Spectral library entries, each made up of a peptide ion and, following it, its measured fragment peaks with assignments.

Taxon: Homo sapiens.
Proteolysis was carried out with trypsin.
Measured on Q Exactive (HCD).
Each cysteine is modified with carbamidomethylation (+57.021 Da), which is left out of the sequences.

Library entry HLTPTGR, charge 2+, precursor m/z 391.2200
531.290 [1000] y_5
223.156 [822] a_2
251.151 [762] b_2
644.374 [666] y_6
430.242 [471] y_4
487.263 [406]
178.134 [181]
149.024 [167]
290.162 [164]
175.120 [129] y_1
413.215 [115] y_4-NH3
626.364 [107] y_6-H2O
513.279 [91] y_5-H2O
138.066 [80]
600.346 [66]
158.093 [65] y_1-NH3
382.215 [63] precursor-H2O++
206.129 [63]
352.198 [60] b_3
470.237 [59]
370.210 [57]
199.108 [56] internal TP
514.270 [56]
217.155 [53]
171.113 [40] internal TP-CO
232.141 [37] y_2
215.116 [34] y_2-NH3
273.156 [33]
471.255 [33]
316.160 [33] y_3-NH3
333.188 [32] y_3
234.124 [31]
166.062 [30]
215.137 [28]
469.252 [28]
148.061 [27]
185.165 [27]
172.108 [26]
245.150 [26]
374.203 [26]
247.130 [24]
253.094 [22]
256.130 [21] internal PTG
167.035 [20]
181.097 [19] internal TP-H2O
386.214 [18]
412.231 [18] y_4-H2O
368.203 [18]
654.355 [17]
157.109 [17] y_1-H2O
279.119 [16]
273.034 [16]
136.076 [16]
129.102 [16]
235.621 [15]
255.146 [14]
238.120 [14] internal PTG-H2O
443.236 [13]
215.624 [13] y_4++
Confidence in the match: almost certain